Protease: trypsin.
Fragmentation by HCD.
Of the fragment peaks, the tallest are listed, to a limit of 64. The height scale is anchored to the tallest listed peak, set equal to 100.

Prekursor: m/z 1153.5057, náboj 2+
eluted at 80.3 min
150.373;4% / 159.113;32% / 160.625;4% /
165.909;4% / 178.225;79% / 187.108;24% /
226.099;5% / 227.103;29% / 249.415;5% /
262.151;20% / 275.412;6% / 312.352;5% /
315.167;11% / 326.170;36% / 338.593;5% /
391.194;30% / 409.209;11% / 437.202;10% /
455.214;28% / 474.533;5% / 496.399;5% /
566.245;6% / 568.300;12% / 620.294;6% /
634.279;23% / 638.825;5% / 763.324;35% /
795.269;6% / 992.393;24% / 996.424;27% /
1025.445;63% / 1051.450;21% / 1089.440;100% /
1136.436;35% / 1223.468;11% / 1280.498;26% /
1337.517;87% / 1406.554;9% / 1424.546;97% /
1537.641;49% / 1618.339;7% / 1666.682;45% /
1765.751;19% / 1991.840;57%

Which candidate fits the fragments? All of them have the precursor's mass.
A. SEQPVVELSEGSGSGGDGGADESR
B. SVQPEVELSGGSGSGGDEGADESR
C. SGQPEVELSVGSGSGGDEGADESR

B. How many b and y ions does each candidate match? 8 for A, 17 for B and 8 for C.

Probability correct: 99%
Fragment matches: 262.151 [y2+ +SR] | 391.194 [y3+ +E] | 634.279 [y6+ +GAD] | 763.324 [y7+ +E] | 992.393 [y10+ +GGD] | 1136.436 [y12+ +GS] | 1223.468 [y13+ +S] | 1280.498 [y14+ +G] | 1337.517 [y15+ +G] | 1424.546 [y16+ +S] | 1537.641 [y17+ +L] | 1666.682 [y18+ +E] | 1765.751 [y19+ +V] | 1991.840 [y21+ +PE] | 996.424 [y21++] | 187.108 [b2+ +SV] | 315.167 [b3+ +Q] | 1406.554 [y16-H2O+] | 1051.450 [y22-H2O++] | 159.113 [a2+] | 227.103 [internal-PE] | 326.170 [internal-PEV] | 455.214 [internal-PEVE] | 568.300 [internal-PEVEL]